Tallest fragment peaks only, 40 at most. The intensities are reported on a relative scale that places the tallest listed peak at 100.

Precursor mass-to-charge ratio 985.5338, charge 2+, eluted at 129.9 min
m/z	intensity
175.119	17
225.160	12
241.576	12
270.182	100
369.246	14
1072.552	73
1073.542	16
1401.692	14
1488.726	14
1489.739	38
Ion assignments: y1 = 175.119, y9 = 1072.552, y12 = 1401.692, y13 = 1488.726, b3 = 270.182, b4 = 369.246
Assignment: GVLVISSELPELLGIC(+57.02)DR (0.90)
Modifications: carbamidomethylation on C16; Chemical formula: C86H148N22O28S; Monoisotopic mass: 1969.0554 Da; Precursor error: -1.2 ppm; Explained intensity: 75%; Measured neutral mass: 1969.053 Da; Order not fixed by the main ion series: G1-L3, S7-L9, P10-D17

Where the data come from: The biological source of the sample is Microbacterium sp. LEw-1055. Sample conditions: strain: Viu22. Proteins were digested with trypsin. Measurements were performed with Q Exactive HF as the instrument.